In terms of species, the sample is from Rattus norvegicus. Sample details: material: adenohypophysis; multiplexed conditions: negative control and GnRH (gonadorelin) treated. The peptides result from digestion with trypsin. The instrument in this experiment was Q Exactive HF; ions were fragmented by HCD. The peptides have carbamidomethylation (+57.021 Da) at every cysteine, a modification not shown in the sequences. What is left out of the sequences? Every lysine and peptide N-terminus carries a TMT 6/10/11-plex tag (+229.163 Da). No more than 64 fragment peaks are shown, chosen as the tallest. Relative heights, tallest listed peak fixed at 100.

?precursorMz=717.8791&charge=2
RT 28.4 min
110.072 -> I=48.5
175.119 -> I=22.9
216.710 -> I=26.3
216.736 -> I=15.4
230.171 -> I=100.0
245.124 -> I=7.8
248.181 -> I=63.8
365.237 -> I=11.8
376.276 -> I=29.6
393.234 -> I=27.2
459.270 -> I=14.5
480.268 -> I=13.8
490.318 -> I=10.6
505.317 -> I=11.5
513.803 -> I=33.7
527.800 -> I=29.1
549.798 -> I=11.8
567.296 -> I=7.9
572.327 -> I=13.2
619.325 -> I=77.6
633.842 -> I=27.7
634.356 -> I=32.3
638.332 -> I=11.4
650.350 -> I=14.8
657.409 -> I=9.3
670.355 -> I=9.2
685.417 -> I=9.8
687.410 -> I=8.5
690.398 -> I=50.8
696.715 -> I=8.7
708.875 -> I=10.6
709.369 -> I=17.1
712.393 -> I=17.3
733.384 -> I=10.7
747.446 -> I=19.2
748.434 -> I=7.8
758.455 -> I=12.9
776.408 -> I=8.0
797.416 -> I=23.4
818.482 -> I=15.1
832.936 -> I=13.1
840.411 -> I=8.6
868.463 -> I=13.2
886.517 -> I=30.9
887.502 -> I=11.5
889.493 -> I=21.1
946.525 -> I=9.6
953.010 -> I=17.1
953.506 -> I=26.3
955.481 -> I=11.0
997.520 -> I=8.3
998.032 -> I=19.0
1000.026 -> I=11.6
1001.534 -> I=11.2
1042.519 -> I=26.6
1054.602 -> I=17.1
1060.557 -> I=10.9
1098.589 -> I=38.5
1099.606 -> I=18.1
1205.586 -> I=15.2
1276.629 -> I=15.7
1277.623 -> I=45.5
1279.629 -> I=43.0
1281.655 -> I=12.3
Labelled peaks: 376.276 y1 +K, 490.318 y2 +N, 650.350 y3 +C, 797.416 y4 +F, 868.463 y5 +A, 955.481 y6 +S, 1042.519 y7 +S, 393.234 b1 +Y, 480.268 b2 +S, 567.296 b3 +S, 638.332 b4 +A, 365.237 a1, 708.875 parent-H2O^2, 709.369 parent-NH3^2, 230.171 cleaved tag
Best hit: YSSAFCNK
Probability correct: 99%
Alternative assignments: none found
Modifications: only the fixed ones
Monoisotopic mass: 1433.7379 Da
Precursor mass error: +4.0 ppm
Protein's organism: Rattus norvegicus
Order taken from the database: none